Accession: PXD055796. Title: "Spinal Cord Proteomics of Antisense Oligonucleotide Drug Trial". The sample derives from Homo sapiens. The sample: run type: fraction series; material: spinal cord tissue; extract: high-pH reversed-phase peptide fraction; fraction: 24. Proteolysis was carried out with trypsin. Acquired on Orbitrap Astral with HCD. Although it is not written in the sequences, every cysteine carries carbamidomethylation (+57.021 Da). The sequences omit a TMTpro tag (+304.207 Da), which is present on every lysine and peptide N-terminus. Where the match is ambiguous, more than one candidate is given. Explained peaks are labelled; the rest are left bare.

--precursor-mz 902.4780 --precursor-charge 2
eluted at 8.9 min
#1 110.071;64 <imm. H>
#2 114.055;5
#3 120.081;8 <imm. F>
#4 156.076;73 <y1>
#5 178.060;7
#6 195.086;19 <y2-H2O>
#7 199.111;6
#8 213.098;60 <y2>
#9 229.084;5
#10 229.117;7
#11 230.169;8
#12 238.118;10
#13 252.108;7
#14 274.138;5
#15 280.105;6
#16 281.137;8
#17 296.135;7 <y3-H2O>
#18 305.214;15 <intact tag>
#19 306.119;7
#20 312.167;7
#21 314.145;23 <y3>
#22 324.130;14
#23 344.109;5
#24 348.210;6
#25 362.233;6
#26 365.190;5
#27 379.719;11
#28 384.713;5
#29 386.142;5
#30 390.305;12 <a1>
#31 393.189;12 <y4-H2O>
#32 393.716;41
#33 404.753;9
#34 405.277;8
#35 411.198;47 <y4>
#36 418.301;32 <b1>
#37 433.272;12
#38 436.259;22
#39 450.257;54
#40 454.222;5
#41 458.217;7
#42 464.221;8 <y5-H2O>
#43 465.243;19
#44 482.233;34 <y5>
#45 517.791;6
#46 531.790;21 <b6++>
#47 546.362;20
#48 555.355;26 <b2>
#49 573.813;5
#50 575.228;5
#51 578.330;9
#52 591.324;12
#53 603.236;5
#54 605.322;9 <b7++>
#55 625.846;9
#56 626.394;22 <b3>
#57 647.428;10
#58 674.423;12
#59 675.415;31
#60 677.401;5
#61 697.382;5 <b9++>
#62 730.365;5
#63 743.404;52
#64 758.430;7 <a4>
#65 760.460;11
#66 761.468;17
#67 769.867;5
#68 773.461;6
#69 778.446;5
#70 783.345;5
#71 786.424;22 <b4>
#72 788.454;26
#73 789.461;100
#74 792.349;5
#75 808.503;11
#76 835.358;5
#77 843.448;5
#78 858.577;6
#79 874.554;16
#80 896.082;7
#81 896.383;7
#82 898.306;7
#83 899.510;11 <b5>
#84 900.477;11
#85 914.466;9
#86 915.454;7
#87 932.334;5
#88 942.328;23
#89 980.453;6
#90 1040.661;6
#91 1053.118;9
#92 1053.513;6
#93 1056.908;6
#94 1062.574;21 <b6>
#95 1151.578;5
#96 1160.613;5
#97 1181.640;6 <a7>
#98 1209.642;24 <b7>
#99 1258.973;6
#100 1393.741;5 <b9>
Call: IHACLYFIAPTGH [confident]
Mods: only the fixed ones; Formula: C78[13C]7H127N19[15N]2O20S; Monoisotopic mass: 1802.9463 Da; Mass error: -2.7 ppm; Intensity explained: 41%; Backbone bonds with an ion: 12 of 12; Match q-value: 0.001; Protein: Septin-11 (SEPTIN11, Q9NVA2); Protein positions: 147-159; Organism: Homo sapiens; Measured neutral mass: 1802.941 Da; Termini: one end was not made by the enzyme